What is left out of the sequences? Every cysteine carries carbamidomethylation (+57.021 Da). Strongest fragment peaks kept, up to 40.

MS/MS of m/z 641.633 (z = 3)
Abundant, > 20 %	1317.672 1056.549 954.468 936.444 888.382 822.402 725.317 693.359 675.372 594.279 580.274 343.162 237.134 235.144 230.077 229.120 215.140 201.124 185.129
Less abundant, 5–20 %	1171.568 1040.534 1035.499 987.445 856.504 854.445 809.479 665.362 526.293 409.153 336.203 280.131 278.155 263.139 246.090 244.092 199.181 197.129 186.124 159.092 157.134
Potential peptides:
1. VHVEDLENVYMNMAMK (0.99)
Modified residues: none | Molecular formula: C82H131N21O26S3 | Calculated monoisotopic mass: 1921.8736 Da | Intensity explained: 70% | Bonds covered: 10 of 15 | Precursor neutral mass: 1921.877 Da
Fragment matches: internal VE-CO = 201.124, internal VE = 229.120, internal VY-CO = 235.144, b2 = 237.134, internal EN = 244.092, internal MN = 246.090, internal VY = 263.139, y2 = 278.155, b3 = 336.203, internal ENV = 343.162, internal YMN = 409.153, b5 = 580.274, y5 = 594.279, a6 = 665.362, b6 = 693.359, y6 = 725.317, b7 = 822.402, y7 = 888.382, b8 = 936.444, y8 = 987.445, b9 = 1035.499

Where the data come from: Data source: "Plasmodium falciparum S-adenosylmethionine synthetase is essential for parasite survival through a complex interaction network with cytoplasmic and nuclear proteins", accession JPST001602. Recorded for this sample: organism: Plasmodium falciparum; strain: NF54; extract: streptavidin pull-down of biotinylated proteins; method: nanoLC-MS/MS Orbitrap Exploris 480 DDA positive mode. The protease here was trypsin. Which fragmentation method? HCD.